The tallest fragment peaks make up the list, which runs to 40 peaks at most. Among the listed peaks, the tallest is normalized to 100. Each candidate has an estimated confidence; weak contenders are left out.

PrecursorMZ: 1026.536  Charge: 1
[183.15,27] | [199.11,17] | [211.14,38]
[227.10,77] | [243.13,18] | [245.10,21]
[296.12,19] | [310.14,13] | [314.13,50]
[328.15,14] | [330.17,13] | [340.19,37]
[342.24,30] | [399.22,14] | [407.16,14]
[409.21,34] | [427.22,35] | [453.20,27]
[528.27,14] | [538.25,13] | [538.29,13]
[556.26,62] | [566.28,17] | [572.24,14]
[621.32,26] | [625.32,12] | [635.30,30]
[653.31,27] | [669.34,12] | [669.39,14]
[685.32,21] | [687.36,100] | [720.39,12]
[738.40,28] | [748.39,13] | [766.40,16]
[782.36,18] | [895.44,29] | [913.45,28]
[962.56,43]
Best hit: LPEPESLEL
Assignment confidence: almost certain, 99%
Mods: none
Formula: C46H75N9O17
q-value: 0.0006
Protein match: MAP kinase-activating death domain protein (MADD, Q8WXG6)
Measured neutral mass: 1025.529 Da
Order taken from the database: P4-E5
Interpreted peaks: a2+ = 183.15; b2+ = 211.14; y2-H2O+ = 243.13; internal PES-H2O = 296.12; internal PES = 314.13; internal ESL = 330.17; b3+ = 340.19; internal PESL = 427.22; internal PEPE = 453.20; internal PESLE = 556.26; b5+ = 566.28; a6+ = 625.32; b6-H2O+ = 635.30; b6+ = 653.31; y6-H2O+ = 669.34; y6+ = 687.36; a7+ = 738.40; b7-H2O+ = 748.39; b7+ = 766.40; b8+ = 895.44; y8+ = 913.45

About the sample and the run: The biological source of the sample is Homo sapiens. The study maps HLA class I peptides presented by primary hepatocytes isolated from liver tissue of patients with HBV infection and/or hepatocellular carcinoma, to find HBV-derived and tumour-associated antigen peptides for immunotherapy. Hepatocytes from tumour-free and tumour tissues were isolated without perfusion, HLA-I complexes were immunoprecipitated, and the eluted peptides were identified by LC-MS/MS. Experimental condition: extract: HLA-I bound peptides (immunoprecipitation). No protease was added before measurement. The instrument was Orbitrap Fusion Lumos, and the fragmentation method was HCD.